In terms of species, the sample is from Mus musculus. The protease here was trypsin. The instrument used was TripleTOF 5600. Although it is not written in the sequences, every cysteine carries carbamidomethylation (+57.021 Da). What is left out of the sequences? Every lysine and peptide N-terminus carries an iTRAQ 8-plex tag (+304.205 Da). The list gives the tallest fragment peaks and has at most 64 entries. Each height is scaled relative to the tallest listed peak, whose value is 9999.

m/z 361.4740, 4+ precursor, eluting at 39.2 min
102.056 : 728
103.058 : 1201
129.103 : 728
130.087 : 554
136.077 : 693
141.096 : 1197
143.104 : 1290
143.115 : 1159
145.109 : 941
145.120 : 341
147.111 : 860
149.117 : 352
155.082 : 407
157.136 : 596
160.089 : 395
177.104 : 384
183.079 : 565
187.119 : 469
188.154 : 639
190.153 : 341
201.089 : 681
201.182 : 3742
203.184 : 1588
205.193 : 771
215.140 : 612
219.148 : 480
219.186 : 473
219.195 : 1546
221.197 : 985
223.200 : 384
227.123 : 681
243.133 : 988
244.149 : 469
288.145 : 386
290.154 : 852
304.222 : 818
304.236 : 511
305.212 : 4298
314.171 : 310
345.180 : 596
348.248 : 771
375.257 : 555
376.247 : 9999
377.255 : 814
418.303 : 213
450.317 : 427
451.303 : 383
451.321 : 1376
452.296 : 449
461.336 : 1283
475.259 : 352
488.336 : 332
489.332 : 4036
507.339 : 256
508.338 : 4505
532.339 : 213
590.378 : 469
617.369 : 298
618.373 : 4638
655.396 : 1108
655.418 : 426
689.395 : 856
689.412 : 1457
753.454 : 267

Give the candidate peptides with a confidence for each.
ALEAVFGK
Posterior probability: 99%
Alternatives: nothing close

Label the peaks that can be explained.
102.056 -> imm. E, 201.089 -> int(EA), 215.140 -> int(LE-CO), 243.133 -> int(LE), 305.212 -> intact tag, 314.171 -> int(LEA), 348.248 -> a1, 376.247 -> b1, 451.321 -> y1, 461.336 -> a2, 489.332 -> b2, 508.338 -> y2, 590.378 -> a3, 618.373 -> b3, 689.412 -> b4

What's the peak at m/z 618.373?
The peak at m/z 618.373 is the ion b3, which here means the first 3 residues (ALE), charge 1+.

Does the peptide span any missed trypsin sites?
No.

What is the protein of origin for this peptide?
RNA-binding motif protein, X chromosome (Rbmx, Q9WV02), residues 23 to 30; it is shared, with other genes numbering 2.

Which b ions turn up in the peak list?
b1, b2, b3 and b4.